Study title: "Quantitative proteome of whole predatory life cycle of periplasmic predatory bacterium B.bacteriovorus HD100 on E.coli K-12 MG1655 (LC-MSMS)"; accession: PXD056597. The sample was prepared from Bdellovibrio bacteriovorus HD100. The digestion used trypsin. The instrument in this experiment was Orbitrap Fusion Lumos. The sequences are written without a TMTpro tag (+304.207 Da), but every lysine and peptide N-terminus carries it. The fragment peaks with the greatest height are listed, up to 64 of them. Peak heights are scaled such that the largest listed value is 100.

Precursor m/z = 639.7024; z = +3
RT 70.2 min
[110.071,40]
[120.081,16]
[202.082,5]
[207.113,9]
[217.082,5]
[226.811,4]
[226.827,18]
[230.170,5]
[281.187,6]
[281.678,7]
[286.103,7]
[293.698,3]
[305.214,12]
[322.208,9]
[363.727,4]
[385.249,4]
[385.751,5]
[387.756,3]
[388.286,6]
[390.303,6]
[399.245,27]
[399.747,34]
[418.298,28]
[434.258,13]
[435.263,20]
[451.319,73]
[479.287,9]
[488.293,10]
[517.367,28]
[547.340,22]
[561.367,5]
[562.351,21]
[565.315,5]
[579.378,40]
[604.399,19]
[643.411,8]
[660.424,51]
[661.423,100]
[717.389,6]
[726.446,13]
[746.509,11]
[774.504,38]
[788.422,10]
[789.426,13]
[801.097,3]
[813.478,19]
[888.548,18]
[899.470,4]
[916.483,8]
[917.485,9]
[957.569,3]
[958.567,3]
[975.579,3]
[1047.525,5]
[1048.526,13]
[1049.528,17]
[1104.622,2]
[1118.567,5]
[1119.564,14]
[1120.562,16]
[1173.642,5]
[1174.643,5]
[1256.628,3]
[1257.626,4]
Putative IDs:
1. LVSGLNSESFQK - very high
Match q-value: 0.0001 | From protein: histidine kinase (Bd3126, Q6MIM8) | Organism: Bdellovibrio bacteriovorus | Residues whose order the peaks leave open: none
Fragment matches: 120.081 -> imm F | 202.082 -> int. NS | 217.082 -> int. SE | 281.678 -> y2-NH3 2+ | 305.214 -> whole tag | 363.727 -> y3 2+ | 390.303 -> a1 | 418.298 -> b1 | 451.319 -> y1 | 517.367 -> b2 | 561.367 -> y2-H2O | 562.351 -> y2-NH3 | 579.378 -> y2 | 604.399 -> b3 | 643.411 -> b4-H2O | 661.423 -> b4 | 726.446 -> y3 | 746.509 -> a5 | 774.504 -> b5 | 813.478 -> y4 | 888.548 -> b6 | 957.569 -> b7-H2O | 958.567 -> b7-H2O isotope | 975.579 -> b7 | 1104.622 -> b8 | 1173.642 -> b9-H2O | 1174.643 -> b9-H2O isotope
Likely co-fragmented peptide: EILHAMQAQITAER, 3+, precursor 639.02. Ions: 547.340 -> b2 | 660.424 -> b3 | 717.389 -> y6 | 788.422 -> y7 | 916.483 -> y8 | 1047.525 -> y9 | 1118.567 -> y10